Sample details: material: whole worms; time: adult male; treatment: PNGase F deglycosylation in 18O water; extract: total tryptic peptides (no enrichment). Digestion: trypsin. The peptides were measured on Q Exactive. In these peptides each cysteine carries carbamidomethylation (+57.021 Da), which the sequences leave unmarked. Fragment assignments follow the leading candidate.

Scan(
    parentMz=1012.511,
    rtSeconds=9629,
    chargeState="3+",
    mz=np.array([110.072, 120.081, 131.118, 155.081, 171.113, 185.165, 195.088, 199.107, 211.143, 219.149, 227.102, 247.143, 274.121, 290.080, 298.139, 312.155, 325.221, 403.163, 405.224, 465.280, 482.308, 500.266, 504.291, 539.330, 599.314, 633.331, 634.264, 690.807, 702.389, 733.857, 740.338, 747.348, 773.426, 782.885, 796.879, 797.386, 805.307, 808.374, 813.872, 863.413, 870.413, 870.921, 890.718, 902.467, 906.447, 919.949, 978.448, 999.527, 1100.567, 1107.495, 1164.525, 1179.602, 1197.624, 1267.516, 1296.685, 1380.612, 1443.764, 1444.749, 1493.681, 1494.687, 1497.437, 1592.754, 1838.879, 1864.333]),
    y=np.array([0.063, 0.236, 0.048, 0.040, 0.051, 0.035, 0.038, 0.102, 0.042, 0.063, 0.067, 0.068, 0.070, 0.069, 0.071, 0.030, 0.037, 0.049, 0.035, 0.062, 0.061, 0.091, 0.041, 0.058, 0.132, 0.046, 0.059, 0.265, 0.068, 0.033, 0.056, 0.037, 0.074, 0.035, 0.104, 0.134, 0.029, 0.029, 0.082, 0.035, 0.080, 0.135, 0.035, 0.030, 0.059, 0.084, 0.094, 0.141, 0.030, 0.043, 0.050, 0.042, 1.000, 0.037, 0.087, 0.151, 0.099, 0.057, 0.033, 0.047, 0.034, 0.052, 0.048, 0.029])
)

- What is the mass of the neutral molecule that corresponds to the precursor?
  Neutral mass: 3034.511 Da; formula: (m/z − 1.00728) × 3.

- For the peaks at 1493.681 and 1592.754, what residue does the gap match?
  The residue mass of valine (V) is 99.068, which matches the gap of 99.073.

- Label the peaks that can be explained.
  y4 at 482.308; y5 +G at 539.330; y6 +Y at 702.389; y7 +A at 773.426; y8 +E at 902.467; y9 +P at 999.527; y9^2 at 500.266; y10 +T at 1100.567; y11 +P at 1197.624; y11^2 at 599.314; y12 +V at 1296.685; y13 +F at 1443.764; b2 +IC at 274.121; b3 +E at 403.163; b8 at 906.447; b10 +EE at 1164.525; b12 +TN[+0.9840] at 1380.612; b12^2 at 690.807; b13 +I at 1493.681; b13^2 at 747.348; b14 +V at 1592.754; b14^2 at 796.879; b15^2 +F at 870.413; b16 +V at 1838.879; b16^2 at 919.949; y4-NH3 at 465.280; y11-H2O at 1179.602; internal GP at 155.081; internal IG at 171.113; internal GH at 195.088; internal PT at 199.107; internal PI at 211.143; internal VF-CO at 219.149; internal EP at 227.102; internal VF at 247.143; internal CE at 290.080; internal PEA at 298.139; internal PIGH at 405.224; internal PIGHV at 504.291; internal PIGHVE at 633.331; immonium H at 110.072; immonium F at 120.081; b14^2 M+1 at 797.386; b15^2 M+1 at 870.921; b13 M+1 at 1494.687

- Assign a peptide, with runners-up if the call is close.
  - ICEPIGHVEETN[+0.9840]IVFVPTPEAYGPPIR	almost certain, 98%

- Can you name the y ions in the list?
  y4, y5, y6, y7, y8, y9, y10, y11, y12 and y13.

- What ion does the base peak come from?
  m/z 1197.624 represents y11, namely the last 11 residues (PTPEAYGPPIR), charge 1+.

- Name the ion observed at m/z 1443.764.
  The peak at m/z 1443.764 is the ion y13, which here means the last 13 residues (FVPTPEAYGPPIR), charge 1+.

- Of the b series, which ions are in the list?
  b2, b3, b8, b10, b12, b13, b14, b15 and b16.